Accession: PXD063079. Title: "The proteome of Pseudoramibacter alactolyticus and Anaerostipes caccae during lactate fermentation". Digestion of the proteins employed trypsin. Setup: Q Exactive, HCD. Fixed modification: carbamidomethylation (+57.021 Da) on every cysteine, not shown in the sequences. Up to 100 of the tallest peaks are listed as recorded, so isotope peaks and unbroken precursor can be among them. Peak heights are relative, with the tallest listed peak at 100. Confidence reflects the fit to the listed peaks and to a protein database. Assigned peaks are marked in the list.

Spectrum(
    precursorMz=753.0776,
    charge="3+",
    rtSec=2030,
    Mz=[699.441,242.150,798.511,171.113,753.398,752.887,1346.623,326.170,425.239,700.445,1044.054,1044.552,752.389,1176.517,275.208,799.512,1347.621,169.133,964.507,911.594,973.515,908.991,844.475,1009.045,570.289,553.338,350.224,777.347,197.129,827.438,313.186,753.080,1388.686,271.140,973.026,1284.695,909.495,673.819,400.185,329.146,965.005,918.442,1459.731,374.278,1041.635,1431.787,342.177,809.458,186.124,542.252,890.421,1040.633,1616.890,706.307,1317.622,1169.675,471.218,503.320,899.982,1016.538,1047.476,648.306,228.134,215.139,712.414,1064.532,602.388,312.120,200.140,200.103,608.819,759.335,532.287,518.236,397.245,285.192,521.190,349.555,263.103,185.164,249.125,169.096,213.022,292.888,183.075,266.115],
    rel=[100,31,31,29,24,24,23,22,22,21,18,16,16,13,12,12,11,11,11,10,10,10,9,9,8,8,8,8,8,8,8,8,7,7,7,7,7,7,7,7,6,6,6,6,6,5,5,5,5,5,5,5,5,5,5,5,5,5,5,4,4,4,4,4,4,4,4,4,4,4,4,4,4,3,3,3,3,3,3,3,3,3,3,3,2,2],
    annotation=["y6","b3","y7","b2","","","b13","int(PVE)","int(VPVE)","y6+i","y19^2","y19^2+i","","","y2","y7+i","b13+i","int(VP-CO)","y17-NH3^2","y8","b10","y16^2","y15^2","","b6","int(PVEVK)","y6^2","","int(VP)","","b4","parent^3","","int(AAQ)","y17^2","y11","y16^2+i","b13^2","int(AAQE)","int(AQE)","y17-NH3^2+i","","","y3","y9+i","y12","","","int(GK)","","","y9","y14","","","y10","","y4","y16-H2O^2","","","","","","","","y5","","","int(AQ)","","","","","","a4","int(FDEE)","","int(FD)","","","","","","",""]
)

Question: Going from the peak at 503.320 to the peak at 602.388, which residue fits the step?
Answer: It works out to 99.068, which fits valine (V) (residue mass 99.068).

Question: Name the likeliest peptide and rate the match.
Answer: AVAAQEAGKFDEEIVPVEVKK 99%

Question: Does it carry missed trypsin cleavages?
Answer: Total missed: 2 (after K9 and K20).

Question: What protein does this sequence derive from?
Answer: Acetyl-CoA acetyltransferase (ANACAC_00256, B0M9N4, Anaerostipes caccae), residues 187 to 207.

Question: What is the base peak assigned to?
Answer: At m/z 699.441: y6, corresponding to the last 6 residues (PVEVKK), charge 1+.

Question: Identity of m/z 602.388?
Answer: The ion y5 accounts for m/z 602.388: the last 5 residues (VEVKK), charge 1+.